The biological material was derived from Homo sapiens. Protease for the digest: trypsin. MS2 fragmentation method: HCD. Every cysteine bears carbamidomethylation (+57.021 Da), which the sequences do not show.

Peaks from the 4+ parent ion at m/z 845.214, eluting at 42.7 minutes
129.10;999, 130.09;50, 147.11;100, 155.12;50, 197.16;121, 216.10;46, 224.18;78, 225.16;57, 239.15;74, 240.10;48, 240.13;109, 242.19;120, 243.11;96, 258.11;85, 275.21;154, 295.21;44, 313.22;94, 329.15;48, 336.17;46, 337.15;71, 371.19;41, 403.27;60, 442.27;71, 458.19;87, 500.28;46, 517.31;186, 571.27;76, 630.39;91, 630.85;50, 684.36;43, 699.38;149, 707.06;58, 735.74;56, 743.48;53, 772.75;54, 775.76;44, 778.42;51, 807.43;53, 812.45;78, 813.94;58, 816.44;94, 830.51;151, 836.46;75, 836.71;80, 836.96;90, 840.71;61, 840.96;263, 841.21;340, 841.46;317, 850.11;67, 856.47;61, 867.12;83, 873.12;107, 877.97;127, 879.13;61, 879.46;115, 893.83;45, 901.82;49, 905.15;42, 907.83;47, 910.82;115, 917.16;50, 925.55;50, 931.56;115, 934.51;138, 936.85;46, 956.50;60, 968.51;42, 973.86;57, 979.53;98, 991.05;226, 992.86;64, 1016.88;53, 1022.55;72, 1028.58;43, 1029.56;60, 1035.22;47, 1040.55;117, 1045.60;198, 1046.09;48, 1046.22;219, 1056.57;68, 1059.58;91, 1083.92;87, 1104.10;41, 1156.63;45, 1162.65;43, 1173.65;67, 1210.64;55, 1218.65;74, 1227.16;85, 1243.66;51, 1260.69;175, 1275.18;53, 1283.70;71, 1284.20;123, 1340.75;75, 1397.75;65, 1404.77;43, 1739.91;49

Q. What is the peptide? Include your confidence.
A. KLAEQELIETSERVQLLHSQNTSLINQKK (prob. 0.99)

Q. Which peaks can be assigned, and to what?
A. y_1-H2O 129.10; y_1-NH3 130.09; y_1 147.11; internal SQ 216.10; b_2-H2O 224.18; b_2-NH3 225.16; internal EQ-H2O 240.10; b_2 242.19; internal QN 243.11; internal EQ 258.11; y_2 275.21; b_3-H2O 295.21; b_3 313.22; internal AEQ 329.15; y_3 403.27; b_4 442.27; internal AEQE 458.19; y_4-NH3 500.28; y_4 517.31; y_5 630.39; y_11++ 630.85; b_19+++ 735.74; y_6 743.48; b_20+++ 778.42; b_7 812.45; b_14++ 813.94; b_21+++ 816.44; y_7 830.51; p-H2O++++ 840.71; p-NH3++++ 840.96; p-NH3++++ isotope 841.21; p-NH3++++ 2nd isotope 841.46; b_22+++ 850.11; b_15++ 877.97; b_23+++ 879.13; b_23+++ isotope 879.46; y_23+++ 893.83; y_8 931.56; b_16++ 934.51; y_24+++ 936.85; y_25+++ 979.53; b_17++ 991.05; y_26+++ 1022.55; y_9-NH3 1028.58; b_27+++ 1035.22; y_9 1045.60; y_27+++ 1046.22; b_18++ 1059.58; y_28+++ 1083.92; y_10-NH3 1156.63; y_20++ 1162.65; y_10 1173.65; y_21-NH3++ 1218.65; y_21++ 1227.16; y_11-NH3 1243.66; y_11 1260.69; y_22-NH3++ 1275.18; y_22++ 1283.70; y_22++ isotope 1284.20; y_12 1397.75; y_24++ 1404.77

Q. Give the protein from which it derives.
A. Myosin-6 (MYH6, P13533), residues 1702 to 1730; the same sequence is also encoded elsewhere (other genes: 1).

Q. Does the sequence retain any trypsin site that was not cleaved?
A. Missed cleavages: 3; C-terminal to K1, R13 and K28.

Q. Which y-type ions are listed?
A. y1, y2, y3, y4, y5, y6, y7, y8, y9, y10, y11, y12, y20, y21, y22, y23, y24, y25, y26, y27 and y28.